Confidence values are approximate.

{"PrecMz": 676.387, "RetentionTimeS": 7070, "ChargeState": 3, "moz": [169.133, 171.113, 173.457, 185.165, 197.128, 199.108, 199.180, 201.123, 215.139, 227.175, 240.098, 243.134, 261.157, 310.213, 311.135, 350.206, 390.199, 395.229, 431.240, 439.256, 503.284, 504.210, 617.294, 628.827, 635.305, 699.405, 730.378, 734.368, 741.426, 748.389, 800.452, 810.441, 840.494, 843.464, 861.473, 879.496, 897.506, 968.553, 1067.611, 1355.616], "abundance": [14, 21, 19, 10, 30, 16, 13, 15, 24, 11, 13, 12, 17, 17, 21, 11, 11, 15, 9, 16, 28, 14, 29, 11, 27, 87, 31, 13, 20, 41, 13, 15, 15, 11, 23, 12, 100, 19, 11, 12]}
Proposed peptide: ISEASFIIVAVPTPVLENK (prob. 99%)
Modified residues: none | Formula: C94H155N21O28 | Protein match: Nucleotide sugar dehydrogenase (wbtE, D5RFH2) | Residues: 73-91 | Organism: Fusobacterium nucleatum | Neutral mass: 2026.139 Da
Assignments: {"169.133": "internal VP-CO", "171.113": "internal VA", "197.128": "internal VP", "199.108": "internal PT", "199.180": "internal II-CO", "201.123": "b2", "215.139": "internal LE-CO", "227.175": "internal II", "243.134": "internal LE", "261.157": "y2", "310.213": "internal PVL", "350.206": "y6^2", "390.199": "y3", "395.229": "internal VPTP", "439.256": "internal PVLE", "503.284": "y4", "617.294": "b6-H2O", "635.305": "b6", "699.405": "y6", "730.378": "b7-H2O", "748.389": "b7", "800.452": "y7", "840.494": "y16-H2O^2", "843.464": "b8-H2O", "861.473": "b8", "879.496": "y8-H2O", "897.506": "y8", "1067.611": "y10"}

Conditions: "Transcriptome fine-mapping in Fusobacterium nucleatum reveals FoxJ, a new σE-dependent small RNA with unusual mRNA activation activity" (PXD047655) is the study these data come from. The specimen is from Fusobacterium nucleatum subsp. nucleatum ATCC 23726. Sample details: strain: ATCC 23726; material: cells; genome: NZ_CP028109.1. Peptides were generated by digestion with trypsin. MS2 spectra: HCD, acquired on Orbitrap Fusion.